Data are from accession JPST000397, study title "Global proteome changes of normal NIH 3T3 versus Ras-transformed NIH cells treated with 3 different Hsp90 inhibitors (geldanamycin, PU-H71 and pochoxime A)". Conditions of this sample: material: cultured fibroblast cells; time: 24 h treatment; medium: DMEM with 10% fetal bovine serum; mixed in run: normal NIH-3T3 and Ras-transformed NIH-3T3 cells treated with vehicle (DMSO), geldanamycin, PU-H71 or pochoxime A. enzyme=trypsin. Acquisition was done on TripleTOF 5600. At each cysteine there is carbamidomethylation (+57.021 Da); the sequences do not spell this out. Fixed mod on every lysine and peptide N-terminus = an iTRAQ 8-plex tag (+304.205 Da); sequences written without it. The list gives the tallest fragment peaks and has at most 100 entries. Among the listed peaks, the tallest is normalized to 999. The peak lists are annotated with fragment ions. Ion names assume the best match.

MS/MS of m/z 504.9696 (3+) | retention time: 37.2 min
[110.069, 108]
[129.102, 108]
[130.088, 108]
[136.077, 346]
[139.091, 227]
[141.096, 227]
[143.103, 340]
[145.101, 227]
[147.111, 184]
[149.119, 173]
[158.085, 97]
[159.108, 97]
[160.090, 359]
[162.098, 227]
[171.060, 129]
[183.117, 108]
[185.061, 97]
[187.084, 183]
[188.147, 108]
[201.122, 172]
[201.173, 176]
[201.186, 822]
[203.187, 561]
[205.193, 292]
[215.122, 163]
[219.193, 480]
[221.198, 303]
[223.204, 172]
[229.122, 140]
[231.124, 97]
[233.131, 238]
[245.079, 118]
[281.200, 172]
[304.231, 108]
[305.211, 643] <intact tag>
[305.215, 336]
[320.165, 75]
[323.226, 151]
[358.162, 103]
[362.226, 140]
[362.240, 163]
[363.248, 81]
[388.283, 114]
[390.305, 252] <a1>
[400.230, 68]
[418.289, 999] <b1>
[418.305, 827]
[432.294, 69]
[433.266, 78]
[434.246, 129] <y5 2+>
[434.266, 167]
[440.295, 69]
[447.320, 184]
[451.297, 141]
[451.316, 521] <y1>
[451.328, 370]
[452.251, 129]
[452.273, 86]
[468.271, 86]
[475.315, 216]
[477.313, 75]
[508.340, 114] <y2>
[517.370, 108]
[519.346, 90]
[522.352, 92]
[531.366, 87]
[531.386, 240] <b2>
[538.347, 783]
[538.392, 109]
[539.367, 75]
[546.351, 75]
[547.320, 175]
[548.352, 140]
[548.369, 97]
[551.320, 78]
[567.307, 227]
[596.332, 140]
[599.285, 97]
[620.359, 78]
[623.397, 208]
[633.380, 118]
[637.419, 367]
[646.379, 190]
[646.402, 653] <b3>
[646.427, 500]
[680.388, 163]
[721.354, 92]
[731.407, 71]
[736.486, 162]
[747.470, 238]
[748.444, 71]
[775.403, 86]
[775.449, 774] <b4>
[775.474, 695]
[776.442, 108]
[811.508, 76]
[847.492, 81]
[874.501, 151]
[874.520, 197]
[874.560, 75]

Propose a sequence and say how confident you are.
* LIDEMVGK	probable

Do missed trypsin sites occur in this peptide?
No.

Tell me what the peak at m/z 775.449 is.
That peak, m/z 775.449, is b4: the first 4 residues (LIDE), charge 1+.